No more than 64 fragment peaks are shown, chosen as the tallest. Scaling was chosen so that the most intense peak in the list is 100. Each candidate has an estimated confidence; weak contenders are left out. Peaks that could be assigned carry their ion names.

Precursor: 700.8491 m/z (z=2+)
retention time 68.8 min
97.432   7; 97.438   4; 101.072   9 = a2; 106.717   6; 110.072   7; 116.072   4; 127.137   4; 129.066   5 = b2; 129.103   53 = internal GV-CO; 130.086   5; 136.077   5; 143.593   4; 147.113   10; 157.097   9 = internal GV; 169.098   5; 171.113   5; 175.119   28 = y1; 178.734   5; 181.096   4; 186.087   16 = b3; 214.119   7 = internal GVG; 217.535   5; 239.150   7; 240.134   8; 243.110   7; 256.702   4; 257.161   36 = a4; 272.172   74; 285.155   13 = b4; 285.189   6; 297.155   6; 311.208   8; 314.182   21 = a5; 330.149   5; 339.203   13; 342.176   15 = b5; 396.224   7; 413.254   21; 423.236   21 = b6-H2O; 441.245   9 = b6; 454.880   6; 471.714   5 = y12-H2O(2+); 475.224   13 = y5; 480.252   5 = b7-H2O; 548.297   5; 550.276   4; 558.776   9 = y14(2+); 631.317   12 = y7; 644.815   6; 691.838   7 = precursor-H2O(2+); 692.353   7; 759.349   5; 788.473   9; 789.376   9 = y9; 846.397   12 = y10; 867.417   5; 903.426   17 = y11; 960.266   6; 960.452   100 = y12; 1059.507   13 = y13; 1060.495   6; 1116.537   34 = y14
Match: GAGVGVGGGGTGVGGGER (99%)
Modified residues: none
Molecular formula: C55H93N21O22
Calculated monoisotopic mass: 1399.6804 Da
Precursor mass error: +2.3 ppm
Bond coverage: 11 of 17
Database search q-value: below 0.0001
Protein match: OTU domain-containing protein 5 (Otud5, Q3U2S4)
Protein's organism: Mus musculus
Order not shown by the fragments: G1-A2, G10-T11, G12-V13, G14-E17

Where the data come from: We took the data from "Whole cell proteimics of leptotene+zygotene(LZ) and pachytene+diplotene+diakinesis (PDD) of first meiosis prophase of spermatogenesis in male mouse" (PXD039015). Origin (species): Mus musculus. The protein sample was treated with trypsin for digestion. The instrument was Q Exactive Plus, and the fragmentation method was HCD.